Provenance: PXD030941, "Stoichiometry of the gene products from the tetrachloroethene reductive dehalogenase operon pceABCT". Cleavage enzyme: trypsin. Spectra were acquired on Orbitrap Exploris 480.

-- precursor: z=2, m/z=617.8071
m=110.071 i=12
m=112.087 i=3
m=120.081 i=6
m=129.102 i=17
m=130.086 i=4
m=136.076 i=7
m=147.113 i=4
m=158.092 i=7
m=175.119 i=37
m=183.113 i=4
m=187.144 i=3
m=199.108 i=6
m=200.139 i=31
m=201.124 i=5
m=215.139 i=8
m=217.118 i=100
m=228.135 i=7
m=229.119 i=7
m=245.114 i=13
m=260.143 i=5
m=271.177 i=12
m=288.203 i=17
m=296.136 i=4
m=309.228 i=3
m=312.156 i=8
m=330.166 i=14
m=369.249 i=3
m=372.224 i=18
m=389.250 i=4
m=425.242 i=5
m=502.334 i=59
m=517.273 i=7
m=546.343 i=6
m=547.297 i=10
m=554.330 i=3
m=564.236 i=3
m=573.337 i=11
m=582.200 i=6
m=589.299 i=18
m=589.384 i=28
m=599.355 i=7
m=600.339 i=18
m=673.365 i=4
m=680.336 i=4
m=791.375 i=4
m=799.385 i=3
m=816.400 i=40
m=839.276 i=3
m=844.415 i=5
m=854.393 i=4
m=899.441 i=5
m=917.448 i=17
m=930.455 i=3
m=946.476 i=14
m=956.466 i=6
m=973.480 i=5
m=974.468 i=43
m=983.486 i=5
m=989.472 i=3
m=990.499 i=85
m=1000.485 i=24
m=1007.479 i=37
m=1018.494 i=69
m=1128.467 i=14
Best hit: NIYRPGDTTPT
Confidence: secure
Mass error: +0.6 ppm | Backbone bonds with an ion: 6 of 10 | Neutral mass: 1233.600 Da | Specificity: one end was not made by the enzyme | Residues whose order the peaks leave open: N1-I2, P5-D7, P10-T11
Interpreted peaks:
217.118  y2+
844.415  y8+
1007.479  y9+
228.135  b2+
547.297  b4+
816.400  b7+
917.448  b8+
1018.494  b9+
199.108  y2-H2O+
989.472  y9-H2O+
899.441  b8-H2O+
1000.485  b9-H2O+
200.139  a2+
990.499  a9+
112.087  immonium R-NH3
136.076  immonium Y